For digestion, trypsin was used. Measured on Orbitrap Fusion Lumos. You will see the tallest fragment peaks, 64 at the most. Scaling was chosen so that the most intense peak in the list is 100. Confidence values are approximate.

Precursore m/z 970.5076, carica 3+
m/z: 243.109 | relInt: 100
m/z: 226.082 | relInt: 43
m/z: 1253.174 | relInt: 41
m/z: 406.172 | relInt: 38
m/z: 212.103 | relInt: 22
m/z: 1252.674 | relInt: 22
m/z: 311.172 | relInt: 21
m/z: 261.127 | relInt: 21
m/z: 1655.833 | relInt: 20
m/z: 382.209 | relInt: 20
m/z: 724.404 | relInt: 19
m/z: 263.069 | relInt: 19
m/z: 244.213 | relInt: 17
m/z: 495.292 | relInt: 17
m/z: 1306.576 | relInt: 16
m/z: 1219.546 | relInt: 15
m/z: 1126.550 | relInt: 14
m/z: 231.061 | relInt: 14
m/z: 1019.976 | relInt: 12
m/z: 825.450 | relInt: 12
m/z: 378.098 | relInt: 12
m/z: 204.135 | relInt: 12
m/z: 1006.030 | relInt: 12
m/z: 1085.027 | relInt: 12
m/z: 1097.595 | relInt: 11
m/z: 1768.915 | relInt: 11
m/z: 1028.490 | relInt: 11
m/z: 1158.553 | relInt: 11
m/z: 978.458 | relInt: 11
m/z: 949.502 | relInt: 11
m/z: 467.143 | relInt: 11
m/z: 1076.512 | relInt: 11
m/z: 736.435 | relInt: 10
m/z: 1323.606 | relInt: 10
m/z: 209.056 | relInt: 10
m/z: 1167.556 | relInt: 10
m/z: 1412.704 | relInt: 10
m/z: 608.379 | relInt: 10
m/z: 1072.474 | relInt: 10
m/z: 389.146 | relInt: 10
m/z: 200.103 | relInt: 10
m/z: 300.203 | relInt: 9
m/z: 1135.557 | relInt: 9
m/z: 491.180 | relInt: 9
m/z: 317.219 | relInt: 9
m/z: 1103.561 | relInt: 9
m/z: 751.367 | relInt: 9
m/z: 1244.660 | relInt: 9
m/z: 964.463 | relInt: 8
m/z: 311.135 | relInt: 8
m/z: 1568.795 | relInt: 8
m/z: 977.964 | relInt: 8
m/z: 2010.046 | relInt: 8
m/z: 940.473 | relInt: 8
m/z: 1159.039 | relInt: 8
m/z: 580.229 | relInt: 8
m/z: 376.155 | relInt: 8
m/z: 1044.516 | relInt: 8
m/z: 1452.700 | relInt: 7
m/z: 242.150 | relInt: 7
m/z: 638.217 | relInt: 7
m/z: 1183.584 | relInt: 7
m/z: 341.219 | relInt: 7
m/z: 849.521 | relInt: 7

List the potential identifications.
NQYPNVALLQISGVNTKEDTPFYIGK (prob. 99%)

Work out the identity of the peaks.
b2 = 243.109; b2-NH3 = 226.082; y23++ isotope = 1253.174; b3 = 406.172; y23++ = 1252.674; int. PNV = 311.172; y15 = 1655.833; int. PNVA = 382.209; y6 = 724.404; int. PNVAL = 495.292; y7 = 825.450; y2 = 204.135; y20++ = 1097.595; y16 = 1768.915; y12 = 1412.704; int. PNVALL = 608.379; b3-NH3 = 389.146; y3 = 317.219; y14 = 1568.795; y18 = 2010.046; y8 = 940.473

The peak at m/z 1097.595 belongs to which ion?
The m/z 1097.595 peak is y20++, meaning the last 20 residues (ALLQISGVNTKEDTPFYIGK), charge 2+.

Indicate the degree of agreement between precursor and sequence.
Calc. m/z 970.5063, error +1.3 ppm.

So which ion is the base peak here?
mz=243.109; ion=b2; description=the first 2 residues (NQ), charge 1+